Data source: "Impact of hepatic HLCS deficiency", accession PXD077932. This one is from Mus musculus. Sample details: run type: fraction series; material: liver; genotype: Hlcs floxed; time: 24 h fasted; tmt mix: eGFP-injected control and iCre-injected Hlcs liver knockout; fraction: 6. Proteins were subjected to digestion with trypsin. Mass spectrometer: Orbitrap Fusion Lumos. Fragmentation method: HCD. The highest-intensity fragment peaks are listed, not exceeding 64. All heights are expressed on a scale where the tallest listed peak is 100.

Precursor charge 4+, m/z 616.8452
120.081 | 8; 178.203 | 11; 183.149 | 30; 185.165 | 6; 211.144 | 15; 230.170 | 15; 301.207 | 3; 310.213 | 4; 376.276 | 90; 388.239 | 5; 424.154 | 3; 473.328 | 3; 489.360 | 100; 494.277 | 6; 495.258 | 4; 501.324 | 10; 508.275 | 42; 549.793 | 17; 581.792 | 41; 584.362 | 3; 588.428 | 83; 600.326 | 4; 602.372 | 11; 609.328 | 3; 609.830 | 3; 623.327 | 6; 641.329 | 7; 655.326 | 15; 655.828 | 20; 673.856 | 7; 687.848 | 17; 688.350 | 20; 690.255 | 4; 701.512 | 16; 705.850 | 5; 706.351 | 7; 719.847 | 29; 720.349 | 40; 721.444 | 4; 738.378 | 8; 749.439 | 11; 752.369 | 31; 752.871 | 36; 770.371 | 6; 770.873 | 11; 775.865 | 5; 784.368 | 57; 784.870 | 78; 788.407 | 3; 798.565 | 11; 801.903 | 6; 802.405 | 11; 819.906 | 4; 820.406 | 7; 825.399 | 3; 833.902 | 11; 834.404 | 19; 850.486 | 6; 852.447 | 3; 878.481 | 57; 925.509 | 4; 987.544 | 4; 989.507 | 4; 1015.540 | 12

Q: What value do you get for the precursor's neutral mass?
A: The value is 2463.352 Da, the product of (m/z − 1.00728) and 4.

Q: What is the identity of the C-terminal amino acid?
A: K, lysine.

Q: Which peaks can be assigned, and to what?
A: y1 +K[TMT6plex] = 376.276, y2 +I = 489.360, y3 +V = 588.428, y4 +I = 701.512, y5 +P = 798.565, b1 +[TMT6plex]-A = 301.207, b2 +S = 388.239, b3 +I = 501.324, b4 +T = 602.372, b5 +F = 749.439, b6 +E = 878.481, b7 +H = 1015.540, b7^2 = 508.275, b8^2 +M[Oxidation] = 581.792, b9^2 +F = 655.326, b10^2 +E = 719.847, b11^2 +E = 784.368, b12^2 +V = 833.902, b4-18 = 584.362, a3 = 473.328, a5 = 721.444, a6 = 850.486, a7 = 987.544, internal-PI-28 = 183.149, internal-PI = 211.144, internal-VPI = 310.213, internal-M[Oxidation]FE = 424.154, imm. F = 120.081, tag ion = 230.170, b9^2 isotope = 655.828, b10^2 isotope = 720.349, b11^2 isotope = 784.870, b12^2 isotope = 834.404

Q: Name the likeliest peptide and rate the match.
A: [TMT6plex]-ASITFEHM[Oxidation]FEEVPIVIK[TMT6plex] (prob. 99%)

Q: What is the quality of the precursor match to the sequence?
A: Compared with the calculated m/z (616.8445), the error amounts to +1.1 ppm.

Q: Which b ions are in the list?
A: b1, b2, b3, b4, b5, b6, b7, b8, b9, b10, b11 and b12.

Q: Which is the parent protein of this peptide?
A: Eukaryotic translation initiation factor 3 subunit H (Eif3h, Q91WK2), residues 190 to 206.